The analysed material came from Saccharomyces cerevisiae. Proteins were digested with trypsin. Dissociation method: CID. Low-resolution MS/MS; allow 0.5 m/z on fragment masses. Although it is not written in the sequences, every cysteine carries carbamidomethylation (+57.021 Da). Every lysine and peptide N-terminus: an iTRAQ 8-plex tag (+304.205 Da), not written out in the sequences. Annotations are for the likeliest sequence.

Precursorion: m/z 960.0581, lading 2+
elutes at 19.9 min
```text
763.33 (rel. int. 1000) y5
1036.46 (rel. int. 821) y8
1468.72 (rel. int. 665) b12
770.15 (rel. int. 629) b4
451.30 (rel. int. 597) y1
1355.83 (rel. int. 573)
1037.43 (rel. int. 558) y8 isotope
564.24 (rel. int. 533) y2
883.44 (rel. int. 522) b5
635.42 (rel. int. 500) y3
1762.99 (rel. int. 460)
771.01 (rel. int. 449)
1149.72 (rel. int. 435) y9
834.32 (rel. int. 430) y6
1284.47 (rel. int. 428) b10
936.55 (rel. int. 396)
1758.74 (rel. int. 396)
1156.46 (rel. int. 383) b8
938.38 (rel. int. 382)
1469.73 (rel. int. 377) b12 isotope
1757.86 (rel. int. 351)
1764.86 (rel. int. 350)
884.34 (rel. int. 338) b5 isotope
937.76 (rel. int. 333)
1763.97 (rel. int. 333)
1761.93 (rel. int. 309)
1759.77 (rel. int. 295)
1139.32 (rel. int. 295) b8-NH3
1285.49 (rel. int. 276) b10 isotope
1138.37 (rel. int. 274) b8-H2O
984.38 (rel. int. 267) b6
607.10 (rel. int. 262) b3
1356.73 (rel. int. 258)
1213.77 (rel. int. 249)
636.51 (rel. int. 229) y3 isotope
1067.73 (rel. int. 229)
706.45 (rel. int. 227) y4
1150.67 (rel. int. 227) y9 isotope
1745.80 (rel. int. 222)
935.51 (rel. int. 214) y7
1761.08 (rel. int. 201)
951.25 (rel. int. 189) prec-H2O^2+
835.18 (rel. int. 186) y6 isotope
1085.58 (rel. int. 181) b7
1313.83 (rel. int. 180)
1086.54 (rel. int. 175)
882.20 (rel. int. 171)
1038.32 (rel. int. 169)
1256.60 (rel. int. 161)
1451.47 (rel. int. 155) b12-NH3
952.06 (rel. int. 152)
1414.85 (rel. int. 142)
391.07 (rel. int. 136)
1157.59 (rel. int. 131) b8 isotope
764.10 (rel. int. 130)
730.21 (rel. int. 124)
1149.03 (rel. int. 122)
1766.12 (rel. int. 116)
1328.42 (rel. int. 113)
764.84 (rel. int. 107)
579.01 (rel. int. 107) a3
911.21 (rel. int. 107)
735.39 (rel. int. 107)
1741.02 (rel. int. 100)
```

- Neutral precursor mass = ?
  By the relation M = (m/z − 1.00728) × 2, M is 1918.102 Da.

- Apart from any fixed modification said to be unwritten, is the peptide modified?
  Nope.

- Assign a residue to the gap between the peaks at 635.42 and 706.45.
  Between the peaks lies a gap of 71.03, matching alanine (A), for which the residue mass is 71.04.

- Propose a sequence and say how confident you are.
  SNTYITTAGAALK 99%

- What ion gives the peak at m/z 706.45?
  The peak at m/z 706.45 is assigned to y4, which represents the last 4 residues (AALK), charge 1+.

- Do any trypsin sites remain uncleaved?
  No missed sites.